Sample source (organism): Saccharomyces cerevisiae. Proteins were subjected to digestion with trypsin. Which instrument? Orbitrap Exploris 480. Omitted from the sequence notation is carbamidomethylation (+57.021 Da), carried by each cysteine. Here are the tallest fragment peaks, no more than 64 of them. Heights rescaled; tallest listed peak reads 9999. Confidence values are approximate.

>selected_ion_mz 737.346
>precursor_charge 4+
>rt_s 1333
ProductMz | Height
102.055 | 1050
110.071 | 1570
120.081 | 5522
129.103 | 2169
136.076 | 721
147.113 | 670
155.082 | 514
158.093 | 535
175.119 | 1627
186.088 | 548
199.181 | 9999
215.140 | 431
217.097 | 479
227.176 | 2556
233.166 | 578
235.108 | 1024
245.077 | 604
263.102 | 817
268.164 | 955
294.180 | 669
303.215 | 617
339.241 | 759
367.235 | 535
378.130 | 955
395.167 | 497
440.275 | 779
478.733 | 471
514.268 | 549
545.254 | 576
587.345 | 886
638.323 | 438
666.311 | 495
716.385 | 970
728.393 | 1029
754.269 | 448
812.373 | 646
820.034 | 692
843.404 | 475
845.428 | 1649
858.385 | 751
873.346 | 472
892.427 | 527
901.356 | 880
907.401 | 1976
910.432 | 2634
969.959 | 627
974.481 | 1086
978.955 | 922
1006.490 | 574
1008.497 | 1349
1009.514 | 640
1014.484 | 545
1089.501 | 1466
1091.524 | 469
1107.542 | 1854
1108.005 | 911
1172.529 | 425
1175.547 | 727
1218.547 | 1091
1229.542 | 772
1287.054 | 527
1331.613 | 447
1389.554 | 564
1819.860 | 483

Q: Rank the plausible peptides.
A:
1. LIFDDEGEAHPVYELEDEEEFHKR, 90%

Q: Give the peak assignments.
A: 102.055 [E immonium], 110.071 [H immonium], 120.081 [F immonium], 136.076 [Y immonium], 158.093 [y1-NH3+], 175.119 [y1+], 199.181 [a2+], 227.176 [b2+], 235.108 [internal FD-CO], 245.077 [internal DE], 263.102 [internal FD], 303.215 [y2+], 378.130 [internal FDD], 395.167 [internal GEAH], 440.275 [y3+], 478.733 [y7-H2O++], 545.254 [y8++], 587.345 [y4+], 666.311 [y10++], 716.385 [y5+], 812.373 [y12++], 820.034 [y20+++], 845.428 [y6+], 858.385 [y21+++], 907.401 [y22+++], 910.432 [y14++], 969.959 [y15-H2O++], 974.481 [y7+], 978.955 [y15++], 1014.484 [y16++], 1089.501 [y8+], 1218.547 [y9+], 1229.542 [y20++], 1287.054 [y21++], 1331.613 [y10+], 1819.860 [y14+]